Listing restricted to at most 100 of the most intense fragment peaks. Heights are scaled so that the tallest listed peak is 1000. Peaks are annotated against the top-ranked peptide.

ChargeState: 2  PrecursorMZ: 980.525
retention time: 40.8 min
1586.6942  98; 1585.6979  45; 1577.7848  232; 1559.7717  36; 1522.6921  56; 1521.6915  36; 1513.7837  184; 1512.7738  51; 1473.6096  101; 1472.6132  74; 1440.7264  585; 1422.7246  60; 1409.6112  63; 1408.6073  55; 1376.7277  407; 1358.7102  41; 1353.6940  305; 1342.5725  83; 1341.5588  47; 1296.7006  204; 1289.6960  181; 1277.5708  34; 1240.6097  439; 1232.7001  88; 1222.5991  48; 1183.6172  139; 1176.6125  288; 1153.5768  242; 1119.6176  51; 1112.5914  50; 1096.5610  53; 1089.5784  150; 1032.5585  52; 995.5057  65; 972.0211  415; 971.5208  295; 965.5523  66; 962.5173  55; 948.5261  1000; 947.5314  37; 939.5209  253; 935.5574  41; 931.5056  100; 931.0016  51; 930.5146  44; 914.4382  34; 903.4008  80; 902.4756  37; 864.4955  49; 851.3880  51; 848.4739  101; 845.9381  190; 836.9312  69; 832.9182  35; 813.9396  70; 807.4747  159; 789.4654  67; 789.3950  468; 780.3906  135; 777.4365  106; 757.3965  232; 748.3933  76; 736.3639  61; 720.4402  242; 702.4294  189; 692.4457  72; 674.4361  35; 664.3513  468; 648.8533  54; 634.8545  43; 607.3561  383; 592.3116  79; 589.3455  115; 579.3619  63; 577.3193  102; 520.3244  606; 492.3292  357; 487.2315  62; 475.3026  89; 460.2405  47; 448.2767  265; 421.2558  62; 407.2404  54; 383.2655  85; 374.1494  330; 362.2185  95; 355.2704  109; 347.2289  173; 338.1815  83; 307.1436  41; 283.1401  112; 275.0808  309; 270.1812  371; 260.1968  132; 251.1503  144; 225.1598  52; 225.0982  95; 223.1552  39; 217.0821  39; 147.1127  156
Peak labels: 147.1127 -> y1 | 260.1968 -> y2 | 347.2289 -> y3 | 448.2767 -> y4 | 577.3193 -> y5 | 664.3513 -> y6 | 777.4365 -> y7 | 848.4739 -> y8 | 995.5057 -> y9 | 1096.5610 -> y10 | 1153.5768 -> y11 | 1240.6097 -> y12 | 1353.6940 -> y13 | 1440.7264 -> y14 | 1577.7848 -> y15 | 789.3950 -> y15++ | 845.9381 -> y16++ | 902.4756 -> y17++ | 270.1812 -> b3 | 383.2655 -> b4 | 520.3244 -> b5 | 607.3561 -> b6 | 720.4402 -> b7 | 807.4747 -> b8 | 864.4955 -> b9 | 1183.6172 -> b12 | 592.3116 -> b12++ | 1296.7006 -> b13 | 648.8533 -> b13++ | 1512.7738 -> b15 | 931.5056 -> y9-CH4SO | 1032.5585 -> y10-CH4SO | 1089.5784 -> y11-CH4SO | 1176.6125 -> y12-CH4SO | 1222.5991 -> y12-H2O | 1289.6960 -> y13-CH4SO | 1376.7277 -> y14-CH4SO | 1422.7246 -> y14-H2O | 1513.7837 -> y15-CH4SO | 1559.7717 -> y15-H2O | 757.3965 -> y15-CH4SO++ | 780.3906 -> y15-H2O++ | 813.9396 -> y16-CH4SO++ | 836.9312 -> y16-H2O++ | 589.3455 -> b6-H2O | 702.4294 -> b7-H2O | 789.4654 -> b8-H2O | 947.5314 -> b10-H2O | 1119.6176 -> b12-CH4SO | 1232.7001 -> b13-CH4SO | 355.2704 -> a4 | 492.3292 -> a5 | 579.3619 -> a6 | 692.4457 -> a7 | 948.5261 -> parent-CH4SO++ | 971.5208 -> parent-H2O++ | 972.0211 -> parent-NH3++ | 217.0821 -> int. SE | 223.1552 -> int. LH-CO | 225.0982 -> int. HS | 251.1503 -> int. LH | 338.1815 -> int. LHS | 421.2558 -> int. GILH
Suggested sequence: VGILHSLSGTM(ox)AISETSLK
How sure: 99%
Molecular formula: C84H146N22O29S | Matched intensity: 80% | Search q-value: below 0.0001 | Residues whose order the peaks leave open: V1-G2

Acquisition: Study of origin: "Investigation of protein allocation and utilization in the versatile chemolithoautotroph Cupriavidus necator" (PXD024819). Species: Cupriavidus necator H16. Enzyme: trypsin. Spectra were acquired by HCD fragmentation; the instrument was Q Exactive HF.